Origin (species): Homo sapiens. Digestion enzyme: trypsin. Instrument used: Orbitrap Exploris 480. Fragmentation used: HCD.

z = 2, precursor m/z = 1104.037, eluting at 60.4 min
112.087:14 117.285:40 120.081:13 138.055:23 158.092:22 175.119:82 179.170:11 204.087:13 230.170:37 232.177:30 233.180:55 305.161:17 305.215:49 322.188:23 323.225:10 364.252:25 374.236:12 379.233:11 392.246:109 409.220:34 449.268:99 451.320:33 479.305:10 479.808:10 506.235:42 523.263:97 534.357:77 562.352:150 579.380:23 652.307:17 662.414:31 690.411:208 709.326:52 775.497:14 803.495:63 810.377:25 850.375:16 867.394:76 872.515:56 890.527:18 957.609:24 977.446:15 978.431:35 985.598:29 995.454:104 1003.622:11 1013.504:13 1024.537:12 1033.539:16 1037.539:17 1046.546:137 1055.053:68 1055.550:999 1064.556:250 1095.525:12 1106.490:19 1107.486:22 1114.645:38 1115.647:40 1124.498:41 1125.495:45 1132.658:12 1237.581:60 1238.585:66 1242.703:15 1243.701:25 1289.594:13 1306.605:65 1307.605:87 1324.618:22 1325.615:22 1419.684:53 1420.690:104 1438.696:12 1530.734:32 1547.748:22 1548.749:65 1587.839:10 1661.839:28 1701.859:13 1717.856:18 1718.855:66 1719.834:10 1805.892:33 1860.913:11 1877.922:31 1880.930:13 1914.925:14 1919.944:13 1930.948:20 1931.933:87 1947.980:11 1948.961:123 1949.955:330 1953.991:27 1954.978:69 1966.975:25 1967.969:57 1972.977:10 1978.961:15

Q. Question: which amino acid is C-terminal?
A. Residue: arginine (R).

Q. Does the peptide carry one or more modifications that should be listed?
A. Yes, the following: a TMTpro tag on the N-terminus and phosphorylation on S6.

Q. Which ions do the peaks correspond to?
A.
| m/z | ion |
|---|---|
| 112.09 | immonium R-NH3 |
| 120.08 | immonium F |
| 158.09 | y1-NH3 |
| 175.12 | y1 |
| 305.16 | y2-NH3 |
| 305.22 | whole tag |
| 322.19 | y2 |
| 364.25 | a1 |
| 392.25 | b1 |
| 409.22 | y3 |
| 449.27 | b2 |
| 506.24 | y4-NH3 |
| 523.26 | y4 |
| 534.36 | a3 |
| 562.35 | b3 |
| 652.31 | y5 |
| 662.41 | a4 |
| 690.41 | b4 |
| 709.33 | y6 |
| 775.50 | a5 |
| 803.50 | b5 |
| 810.38 | y7 |
| 850.38 | y8-NH3 |
| 867.39 | y8 |
| 872.52 | b6-H3PO4 |
| 977.45 | y9-H2O |
| 978.43 | y9-NH3 |
| 985.60 | b7-H3PO4 |
| 995.45 | y9 |
| 1055.05 | p-H3PO4++ |
| 1095.53 | p-NH3++ |
| 1106.49 | y10-H2O |
| 1107.49 | y10-H2O 13C |
| 1114.65 | b8-H3PO4 |
| 1115.65 | b8-H3PO4 13C |
| 1124.50 | y10 |
| 1125.50 | y10 13C |
| 1237.58 | y11 |
| 1238.59 | y11 13C |
| 1242.70 | b9-H3PO4 |
| 1306.61 | y12-H3PO4 |
| 1307.61 | y12-H3PO4 13C |
| 1419.68 | y13-H3PO4 |
| 1547.75 | y14-H3PO4 |
| 1717.86 | y16-H3PO4 |

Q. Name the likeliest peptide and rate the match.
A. (+304.21)-SGLQLS(+79.97)LEQGTGENSFR
Conf.: 0.99

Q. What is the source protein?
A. Nuclear autoantigen Sp-100 (SP100, P23497), residues 166 to 182.

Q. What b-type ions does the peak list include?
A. b1, b2, b3, b4 and b5.